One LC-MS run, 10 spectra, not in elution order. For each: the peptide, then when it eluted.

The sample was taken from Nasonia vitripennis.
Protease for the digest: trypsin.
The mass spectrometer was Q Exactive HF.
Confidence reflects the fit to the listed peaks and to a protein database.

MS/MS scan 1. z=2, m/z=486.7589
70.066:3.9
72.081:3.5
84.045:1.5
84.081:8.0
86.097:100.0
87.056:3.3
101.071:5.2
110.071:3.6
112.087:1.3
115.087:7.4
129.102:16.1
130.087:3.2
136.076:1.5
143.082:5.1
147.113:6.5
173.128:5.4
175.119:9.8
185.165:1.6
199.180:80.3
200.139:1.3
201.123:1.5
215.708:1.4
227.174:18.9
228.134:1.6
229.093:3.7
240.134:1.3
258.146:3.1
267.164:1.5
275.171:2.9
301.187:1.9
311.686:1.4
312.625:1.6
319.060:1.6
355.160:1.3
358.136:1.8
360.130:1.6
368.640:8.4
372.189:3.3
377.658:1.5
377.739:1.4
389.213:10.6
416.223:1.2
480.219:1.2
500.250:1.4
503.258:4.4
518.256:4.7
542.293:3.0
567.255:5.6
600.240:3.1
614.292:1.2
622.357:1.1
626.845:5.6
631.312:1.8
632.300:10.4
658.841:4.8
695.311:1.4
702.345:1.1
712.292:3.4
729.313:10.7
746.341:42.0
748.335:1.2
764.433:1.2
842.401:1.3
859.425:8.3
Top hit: LLNNENQK (99%)
Explained peaks: E-H2O immonium (84.045) | K-NH3 immonium (84.081) | L/I immonium (86.097) | N immonium (87.056) | Q immonium (101.071) | y1-H2O (129.102) | y1-NH3 (130.087) | y1 (147.113) | a2 (199.180) | internal-LN-CO (200.139) | b2 (227.174) | internal-LN (228.134) | internal-NN (229.093) | y2-NH3 (258.146) | y2 (275.171) | internal-NNE (358.136) | y3-NH3 (372.189) | y3 (389.213) | y4-H2O (500.250) | y4 (518.256) | y5-H2O (614.292) | y5 (632.300) | y6-NH3 (729.313) | y6 (746.341) | y7-NH3 (842.401) | y7 (859.425)
Recorded at 13.3 min

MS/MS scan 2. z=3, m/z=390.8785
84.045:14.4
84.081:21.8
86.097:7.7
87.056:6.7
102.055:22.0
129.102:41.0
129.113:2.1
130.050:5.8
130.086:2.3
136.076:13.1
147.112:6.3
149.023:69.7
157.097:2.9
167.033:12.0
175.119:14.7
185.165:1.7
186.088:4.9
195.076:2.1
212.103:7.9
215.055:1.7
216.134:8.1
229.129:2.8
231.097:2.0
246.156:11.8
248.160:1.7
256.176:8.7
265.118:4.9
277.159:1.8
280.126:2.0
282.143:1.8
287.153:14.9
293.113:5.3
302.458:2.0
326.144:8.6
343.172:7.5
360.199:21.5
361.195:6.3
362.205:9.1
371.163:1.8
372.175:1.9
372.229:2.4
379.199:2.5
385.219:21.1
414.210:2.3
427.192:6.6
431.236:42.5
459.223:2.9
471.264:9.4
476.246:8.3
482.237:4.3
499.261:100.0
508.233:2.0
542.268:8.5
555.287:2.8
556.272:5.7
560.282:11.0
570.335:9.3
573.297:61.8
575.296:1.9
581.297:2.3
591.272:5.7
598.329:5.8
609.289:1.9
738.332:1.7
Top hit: RVENVPNNTK (99%)
Explained peaks: E-H2O immonium (84.045) | K-NH3 immonium (84.081) | N immonium (87.056) | E immonium (102.055) | y1-H2O (129.102) | a1 (129.113) | y1-NH3 (130.086) | y1 (147.112) | y2 (248.160) | b2 (256.176) | y5^2 (287.153) | internal-PNN (326.144) | y3 (362.205) | b3 (385.219) | internal-PNNT (427.192) | y4-NH3 (459.223) | a4 (471.264) | y4 (476.246) | b4-NH3 (482.237) | b4 (499.261) | y5-H2O (555.287) | y5-NH3 (556.272) | a5 (570.335) | y5 (573.297) | b5-NH3 (581.297) | b5 (598.329)
Probably co-isolated: SKYETEANAR [z=3] - y1 (175.119) | b2 (216.134) | y2 (246.156) | y3 (360.199) | b3 (379.199) | y4 (431.236) | y5 (560.282) | b5 (609.289) | b6 (738.332)
Recorded at 9.9 min

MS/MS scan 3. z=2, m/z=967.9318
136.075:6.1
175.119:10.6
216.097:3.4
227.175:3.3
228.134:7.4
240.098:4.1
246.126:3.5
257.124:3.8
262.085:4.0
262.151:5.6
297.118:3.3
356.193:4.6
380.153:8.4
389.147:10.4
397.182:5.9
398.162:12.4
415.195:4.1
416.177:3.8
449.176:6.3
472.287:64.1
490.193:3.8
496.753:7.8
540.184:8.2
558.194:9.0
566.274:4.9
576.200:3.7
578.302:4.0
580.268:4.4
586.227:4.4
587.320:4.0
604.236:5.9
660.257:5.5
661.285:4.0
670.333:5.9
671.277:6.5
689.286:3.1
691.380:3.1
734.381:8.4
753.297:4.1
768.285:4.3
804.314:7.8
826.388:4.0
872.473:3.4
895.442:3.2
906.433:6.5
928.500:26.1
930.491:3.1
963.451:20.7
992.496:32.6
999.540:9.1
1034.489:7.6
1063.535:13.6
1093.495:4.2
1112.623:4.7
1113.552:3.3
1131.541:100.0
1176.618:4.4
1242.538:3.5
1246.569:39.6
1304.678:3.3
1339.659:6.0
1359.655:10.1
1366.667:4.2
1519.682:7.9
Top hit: EAGGTC[+57.0215]IDPAGGDFDPLSR (99%)
Explained peaks: y1 (175.119) | internal-GGT (216.097) | b3-H2O (240.098) | internal-TC[+57.0215] (262.085) | y2 (262.151) | b4-H2O (297.118) | internal-C[+57.0215]ID (389.147) | b5-H2O (398.162) | b5 (416.177) | y4 (472.287) | internal-TC[+57.0215]ID (490.193) | b6-H2O (558.194) | y11^2 (566.274) | b7-H2O (671.277) | b7 (689.286) | y6 (734.381) | b8 (804.314) | y8 (906.433) | y9 (963.451) | y10 (1034.489) | y11 (1131.541) | y12 (1246.569) | y13 (1359.655) | y14 (1519.682)
Recorded at 69.7 min

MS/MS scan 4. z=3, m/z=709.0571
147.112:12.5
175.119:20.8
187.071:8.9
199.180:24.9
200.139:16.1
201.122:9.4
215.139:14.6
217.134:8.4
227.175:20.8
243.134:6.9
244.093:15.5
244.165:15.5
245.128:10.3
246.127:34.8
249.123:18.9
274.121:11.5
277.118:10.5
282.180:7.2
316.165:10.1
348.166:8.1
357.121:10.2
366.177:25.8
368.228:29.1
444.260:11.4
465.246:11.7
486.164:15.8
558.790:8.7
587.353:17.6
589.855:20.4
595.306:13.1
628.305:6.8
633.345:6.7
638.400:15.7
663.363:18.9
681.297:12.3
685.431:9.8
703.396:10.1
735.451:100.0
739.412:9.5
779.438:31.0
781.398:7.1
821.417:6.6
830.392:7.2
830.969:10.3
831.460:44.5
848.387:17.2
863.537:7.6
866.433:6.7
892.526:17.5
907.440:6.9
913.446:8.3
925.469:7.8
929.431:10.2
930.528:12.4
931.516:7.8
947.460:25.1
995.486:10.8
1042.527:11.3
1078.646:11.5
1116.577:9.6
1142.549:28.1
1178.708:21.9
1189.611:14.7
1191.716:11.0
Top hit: EVHVYYGVPFAKPPVGPLR (99%)
Explained peaks: y1 (175.119) | a2 (201.122) | internal-PFA (316.165) | b3-H2O (348.166) | b3 (366.177) | y7^2 (368.228) | internal-PFAK (444.260) | b4 (465.246) | y11^2 (589.855) | b5 (628.305) | y6 (638.400) | y7 (735.451) | b7-H2O (830.392) | y15^2 (830.969) | b7 (848.387) | y8 (863.537) | b8 (947.460) | y11 (1178.708)
Recorded at 66.2 min

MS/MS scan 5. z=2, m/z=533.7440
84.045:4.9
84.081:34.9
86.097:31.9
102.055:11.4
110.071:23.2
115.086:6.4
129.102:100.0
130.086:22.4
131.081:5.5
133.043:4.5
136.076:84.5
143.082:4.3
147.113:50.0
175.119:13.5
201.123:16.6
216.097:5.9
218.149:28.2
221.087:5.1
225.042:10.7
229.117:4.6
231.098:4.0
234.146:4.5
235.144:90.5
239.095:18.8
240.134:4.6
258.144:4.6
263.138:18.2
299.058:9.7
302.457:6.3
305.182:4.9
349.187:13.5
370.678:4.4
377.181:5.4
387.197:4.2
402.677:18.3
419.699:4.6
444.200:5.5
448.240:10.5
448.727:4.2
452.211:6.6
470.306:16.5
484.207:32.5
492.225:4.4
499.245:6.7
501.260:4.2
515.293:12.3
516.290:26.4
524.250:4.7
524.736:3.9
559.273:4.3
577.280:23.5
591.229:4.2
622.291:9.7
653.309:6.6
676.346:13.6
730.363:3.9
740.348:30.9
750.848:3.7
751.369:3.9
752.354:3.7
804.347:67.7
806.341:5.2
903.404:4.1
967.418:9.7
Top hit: VYGGVM[+15.9949]C[+57.0215]HK (99%)
Explained peaks: K-NH3 immonium (84.081) | H immonium (110.071) | y1-H2O (129.102) | y1-NH3 (130.086) | C(cam) immonium (133.043) | Y immonium (136.076) | y1 (147.113) | a2 (235.144) | b2 (263.138) | a4 (349.187) | y7-CH4SO^2 (370.678) | b4 (377.181) | y7^2 (402.677) | y3 (444.200) | y8-CH4SO^2 (452.211) | y8^2 (484.207) | precursor-H2O^2 (524.736) | y7-CH4SO (740.348) | y7 (804.347) | y8 (967.418)
Probably co-isolated: VEKHEETAVETEAK [z=3] - y2 (218.149) | b2 (229.117) | y4 (448.240) | y5 (577.280) | y6 (676.346) | b6 (752.354)
Recorded at 11.9 min

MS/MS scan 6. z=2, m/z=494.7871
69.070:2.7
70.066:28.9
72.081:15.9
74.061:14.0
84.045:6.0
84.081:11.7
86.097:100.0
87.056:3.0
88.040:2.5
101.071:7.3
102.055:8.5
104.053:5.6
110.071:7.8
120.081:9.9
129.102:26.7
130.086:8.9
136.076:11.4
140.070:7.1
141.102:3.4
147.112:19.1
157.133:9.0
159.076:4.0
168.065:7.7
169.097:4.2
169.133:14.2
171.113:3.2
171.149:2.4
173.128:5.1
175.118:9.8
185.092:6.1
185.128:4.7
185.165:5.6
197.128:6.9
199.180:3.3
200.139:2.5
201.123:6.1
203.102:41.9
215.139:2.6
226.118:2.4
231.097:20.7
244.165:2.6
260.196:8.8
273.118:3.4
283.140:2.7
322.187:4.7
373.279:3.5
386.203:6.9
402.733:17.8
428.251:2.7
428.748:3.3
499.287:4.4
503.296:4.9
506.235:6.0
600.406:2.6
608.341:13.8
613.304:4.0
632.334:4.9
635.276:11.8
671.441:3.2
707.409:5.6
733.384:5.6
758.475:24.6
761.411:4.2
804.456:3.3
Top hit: TESANLLLK (99%)
Explained peaks: a1 (74.061) | E-H2O immonium (84.045) | K-NH3 immonium (84.081) | L/I immonium (86.097) | N immonium (87.056) | E immonium (102.055) | y1-H2O (129.102) | y1-NH3 (130.086) | y1 (147.112) | a2 (203.102) | b2 (231.097) | y2 (260.196) | internal-SAN (273.118) | y3 (373.279) | internal-SANL (386.203) | y5 (600.406) | y6 (671.441) | y7 (758.475)
Recorded at 43.4 min

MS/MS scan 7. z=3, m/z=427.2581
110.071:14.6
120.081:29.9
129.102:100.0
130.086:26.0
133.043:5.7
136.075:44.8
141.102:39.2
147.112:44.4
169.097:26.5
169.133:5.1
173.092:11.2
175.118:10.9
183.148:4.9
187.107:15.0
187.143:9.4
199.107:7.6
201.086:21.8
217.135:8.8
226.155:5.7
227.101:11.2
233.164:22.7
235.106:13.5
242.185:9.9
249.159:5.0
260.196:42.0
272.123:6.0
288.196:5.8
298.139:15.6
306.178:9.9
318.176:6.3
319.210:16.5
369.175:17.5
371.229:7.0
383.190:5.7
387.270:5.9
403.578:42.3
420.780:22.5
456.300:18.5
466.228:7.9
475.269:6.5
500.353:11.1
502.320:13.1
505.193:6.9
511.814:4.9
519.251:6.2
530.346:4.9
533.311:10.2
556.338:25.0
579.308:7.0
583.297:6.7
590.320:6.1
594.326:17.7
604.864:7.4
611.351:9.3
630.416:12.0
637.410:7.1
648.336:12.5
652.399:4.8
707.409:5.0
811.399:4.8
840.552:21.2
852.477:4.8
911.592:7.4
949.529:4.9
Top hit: APAEAPIKIEIK (99%)
Explained peaks: y1-H2O (129.102) | y1-NH3 (130.086) | a2 (141.102) | y1 (147.112) | b2 (169.097) | y2-H2O (242.185) | y2 (260.196) | internal-AEA (272.123) | internal-PAE (298.139) | b4 (369.175) | y3-H2O (371.229) | y11^3 (403.578) | y7^2 (420.780) | y8^2 (456.300) | internal-PAEAP (466.228) | y4 (502.320) | y9-H2O^2 (511.814) | b6-H2O (519.251) | y10^2 (556.338) | internal-PAEAPI (579.308) | y11^2 (604.864) | y5 (630.416) | y7 (840.552) | y8 (911.592)
Recorded at 44.8 min

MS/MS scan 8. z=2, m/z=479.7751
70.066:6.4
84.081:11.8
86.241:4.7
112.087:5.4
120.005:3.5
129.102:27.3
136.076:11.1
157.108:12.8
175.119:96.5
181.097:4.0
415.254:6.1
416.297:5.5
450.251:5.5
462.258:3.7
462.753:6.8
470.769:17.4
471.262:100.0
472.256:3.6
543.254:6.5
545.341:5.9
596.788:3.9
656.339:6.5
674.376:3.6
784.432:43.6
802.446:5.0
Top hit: RQEEIKR (90%) / RQEEKLR (10%)
Explained peaks (best match): K-NH3 immonium (84.081) | R-NH3 immonium (112.087) | y1-H2O (157.108) | y1 (175.119) | y3 (416.297) | precursor-H2O^2 (470.769) | precursor-NH3^2 (471.262) | b4 (543.254) | y4 (545.341) | b5 (656.339) | y5 (674.376) | b6 (784.432) | y6 (802.446)
Recorded at 4.5 min

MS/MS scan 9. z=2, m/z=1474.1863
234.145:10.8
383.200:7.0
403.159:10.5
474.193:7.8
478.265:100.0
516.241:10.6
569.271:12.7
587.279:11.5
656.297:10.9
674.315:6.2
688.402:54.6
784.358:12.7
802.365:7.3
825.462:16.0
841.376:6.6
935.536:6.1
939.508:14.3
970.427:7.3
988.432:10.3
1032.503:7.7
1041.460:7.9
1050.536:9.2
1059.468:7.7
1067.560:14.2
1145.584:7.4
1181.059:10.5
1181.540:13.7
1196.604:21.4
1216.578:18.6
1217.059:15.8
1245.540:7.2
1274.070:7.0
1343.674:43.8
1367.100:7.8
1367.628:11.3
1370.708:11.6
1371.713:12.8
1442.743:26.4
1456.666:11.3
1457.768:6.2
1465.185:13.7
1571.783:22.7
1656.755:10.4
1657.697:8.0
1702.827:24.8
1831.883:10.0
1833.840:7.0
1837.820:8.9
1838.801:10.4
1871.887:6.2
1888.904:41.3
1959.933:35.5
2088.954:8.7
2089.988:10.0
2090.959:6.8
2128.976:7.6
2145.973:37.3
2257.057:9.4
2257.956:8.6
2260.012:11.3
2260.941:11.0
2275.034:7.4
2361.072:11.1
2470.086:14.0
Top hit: LTWDASQGEAGEMEVFEQNHPIPFSK (99%)
Explained peaks: y2 (234.145) | internal-TWD (403.159) | y4 (478.265) | b4 (516.241) | b5-H2O (569.271) | b5 (587.279) | b6-H2O (656.297) | b6 (674.315) | y6 (688.402) | b7-H2O (784.358) | b7 (802.365) | y7 (825.462) | b8-H2O (841.376) | y8 (939.508) | b9-H2O (970.427) | b9 (988.432) | b10-H2O (1041.460) | y9-NH3 (1050.536) | b10 (1059.468) | y9 (1067.560) | y21^2 (1181.059) | y10 (1196.604) | y22^2 (1216.578) | b12 (1245.540) | y23^2 (1274.070) | y11 (1343.674) | y24^2 (1367.100) | y12 (1442.743) | precursor-H2O^2 (1465.185) | y13 (1571.783) | y14 (1702.827) | y15 (1831.883) | y16-NH3 (1871.887) | y16 (1888.904) | y17 (1959.933) | y18 (2088.954) | y19-NH3 (2128.976) | y19 (2145.973) | y20-NH3 (2257.057) | y21 (2361.072) | b22 (2470.086)
Recorded at 80.1 min

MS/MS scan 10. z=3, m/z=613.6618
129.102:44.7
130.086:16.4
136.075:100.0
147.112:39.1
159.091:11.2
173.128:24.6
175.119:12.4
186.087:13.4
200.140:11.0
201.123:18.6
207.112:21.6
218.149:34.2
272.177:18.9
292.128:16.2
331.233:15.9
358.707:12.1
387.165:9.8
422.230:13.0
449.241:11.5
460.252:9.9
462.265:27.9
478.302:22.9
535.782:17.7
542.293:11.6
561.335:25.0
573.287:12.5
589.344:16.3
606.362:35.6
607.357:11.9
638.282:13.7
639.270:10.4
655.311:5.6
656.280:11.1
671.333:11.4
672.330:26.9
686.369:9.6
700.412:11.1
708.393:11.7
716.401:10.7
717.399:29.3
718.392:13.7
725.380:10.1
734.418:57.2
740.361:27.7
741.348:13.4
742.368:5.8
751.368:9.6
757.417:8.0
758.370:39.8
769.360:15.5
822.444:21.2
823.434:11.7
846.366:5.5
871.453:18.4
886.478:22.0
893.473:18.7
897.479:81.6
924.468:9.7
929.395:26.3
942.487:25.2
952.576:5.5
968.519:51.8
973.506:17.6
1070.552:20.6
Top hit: GQKLDESLAYQQFLAK (99%)
Explained peaks: y1-H2O (129.102) | y1-NH3 (130.086) | Y immonium (136.075) | y1 (147.112) | b2 (186.087) | y2-H2O (200.140) | y2-NH3 (201.123) | y2 (218.149) | internal-YQ (292.128) | y3 (331.233) | y7^2 (449.241) | internal-QFLA (460.252) | y4 (478.302) | b5 (542.293) | y5 (606.362) | b6 (671.333) | b12-H2O^2 (672.330) | y6-NH3 (717.399) | y6 (734.418) | b7-H2O (740.361) | b7-NH3 (741.348) | b7 (758.370) | b8 (871.453) | y7 (897.479) | b9-H2O (924.468) | b9 (942.487) | y8 (968.519)
Recorded at 61.9 min